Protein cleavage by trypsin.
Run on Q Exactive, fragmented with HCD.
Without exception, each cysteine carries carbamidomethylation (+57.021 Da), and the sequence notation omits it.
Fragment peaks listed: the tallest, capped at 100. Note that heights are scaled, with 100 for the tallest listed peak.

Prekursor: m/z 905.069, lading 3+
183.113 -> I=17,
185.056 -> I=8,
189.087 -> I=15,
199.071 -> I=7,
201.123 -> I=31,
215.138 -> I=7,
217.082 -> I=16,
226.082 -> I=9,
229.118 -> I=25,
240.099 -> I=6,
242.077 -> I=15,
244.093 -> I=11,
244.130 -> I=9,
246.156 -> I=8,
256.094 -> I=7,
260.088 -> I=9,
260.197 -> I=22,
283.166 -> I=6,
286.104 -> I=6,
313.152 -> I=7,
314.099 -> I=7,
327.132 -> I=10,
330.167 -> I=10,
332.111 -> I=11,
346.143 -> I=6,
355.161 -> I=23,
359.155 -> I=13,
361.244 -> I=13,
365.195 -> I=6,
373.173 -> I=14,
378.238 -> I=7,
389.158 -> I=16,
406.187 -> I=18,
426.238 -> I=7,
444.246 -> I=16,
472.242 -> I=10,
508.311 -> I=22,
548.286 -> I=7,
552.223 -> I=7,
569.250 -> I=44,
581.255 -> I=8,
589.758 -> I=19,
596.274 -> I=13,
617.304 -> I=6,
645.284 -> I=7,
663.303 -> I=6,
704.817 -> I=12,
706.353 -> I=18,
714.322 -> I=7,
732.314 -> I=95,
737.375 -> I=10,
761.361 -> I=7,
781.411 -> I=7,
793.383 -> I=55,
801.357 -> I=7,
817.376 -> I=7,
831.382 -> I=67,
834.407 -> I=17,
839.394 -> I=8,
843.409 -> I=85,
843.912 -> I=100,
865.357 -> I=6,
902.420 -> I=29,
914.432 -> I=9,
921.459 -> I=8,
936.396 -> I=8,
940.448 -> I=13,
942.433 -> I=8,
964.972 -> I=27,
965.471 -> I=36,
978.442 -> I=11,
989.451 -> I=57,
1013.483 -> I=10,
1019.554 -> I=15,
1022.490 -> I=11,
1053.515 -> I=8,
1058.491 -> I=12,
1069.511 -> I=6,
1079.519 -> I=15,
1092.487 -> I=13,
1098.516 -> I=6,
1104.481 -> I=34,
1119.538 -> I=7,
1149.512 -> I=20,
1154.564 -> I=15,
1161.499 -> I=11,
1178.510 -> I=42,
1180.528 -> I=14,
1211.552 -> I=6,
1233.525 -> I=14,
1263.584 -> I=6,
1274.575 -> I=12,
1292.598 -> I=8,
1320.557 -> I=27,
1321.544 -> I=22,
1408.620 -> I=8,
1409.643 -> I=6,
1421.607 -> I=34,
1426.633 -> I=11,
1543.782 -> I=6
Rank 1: SSSTAYMHLNSLTSEDSAVYYCAR
Confidence: very strong, 99%
Other candidates: none in contention
Modifications: only the fixed ones
Molecular formula: C114H173N31O42S2
Theoretical neutral mass: 2712.1796 Da
Bonds covered: 14 of 23
Precursor neutral mass: 2712.185 Da
Order not fixed by the main ion series: S1-H8, S11-L12, A23-R24
Interpreted peaks:
mz,ion
732.314,y5
831.382,y6
989.451,y8
569.250,y4
1421.607,y12
1104.481,y9
902.420,y7
1320.557,y11
406.187,y3
389.158,y3-NH3
373.173,int. DSAV
1233.525,y10
1092.487,b10
1274.575,b12-H2O
332.111,int. SED
978.442,b9
1161.499,b11-H2O
244.093,b3-H2O
581.255,b11-H2O^2
1292.598,b12
246.156,y2
314.099,int. SED-H2O
552.223,y4-NH3
365.195,int. HLN
865.357,b8